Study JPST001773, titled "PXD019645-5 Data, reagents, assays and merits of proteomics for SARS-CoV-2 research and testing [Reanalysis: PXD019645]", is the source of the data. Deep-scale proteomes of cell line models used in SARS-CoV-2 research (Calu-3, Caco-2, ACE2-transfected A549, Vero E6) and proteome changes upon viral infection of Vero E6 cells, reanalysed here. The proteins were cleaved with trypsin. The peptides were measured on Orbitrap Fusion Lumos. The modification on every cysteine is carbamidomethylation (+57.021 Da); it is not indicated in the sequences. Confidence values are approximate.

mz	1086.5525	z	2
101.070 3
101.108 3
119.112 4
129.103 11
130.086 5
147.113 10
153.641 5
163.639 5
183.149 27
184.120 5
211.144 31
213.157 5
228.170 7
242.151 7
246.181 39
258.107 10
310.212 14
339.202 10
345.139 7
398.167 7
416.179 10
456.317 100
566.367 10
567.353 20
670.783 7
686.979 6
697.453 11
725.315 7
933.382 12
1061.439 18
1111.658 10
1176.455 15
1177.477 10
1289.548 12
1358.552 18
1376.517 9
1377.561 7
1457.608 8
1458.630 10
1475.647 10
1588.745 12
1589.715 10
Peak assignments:
- y4, 456.317
- y2, 246.181
- internal PI, 211.144
- internal PI-CO, 183.149
- y5-NH3, 567.353
- b11, 1061.439
- b14-H2O, 1358.552
- b12, 1176.455
- internal PIV, 310.212
- b16, 1588.745
- b13, 1289.548
- b10, 933.382
- y6, 697.453
- y1-H2O, 129.103
- b15-NH3, 1458.630
- b3-H2O, 258.107
- y10, 1111.658
- y1, 147.113
- internal IQP, 339.202
- b15, 1475.647
- b5-H2O, 416.179
- b15-H2O, 1457.608
- internal IQ, 242.151
- y2-H2O, 228.170
- b4-H2O, 345.139
- internal VI, 213.157
- y1-NH3, 130.086
- Imm-K, 101.108
- Imm-Q, 101.070
Best hit: STSSAMSGSHQDLSVIQPIVK, probable, 90%
Calculated monoisotopic mass: 2171.0892 Da
Error: +0.6 ppm
Intensity explained: 83%
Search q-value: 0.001
Order not shown by the fragments: S1-H10, S14-V15, P18-I19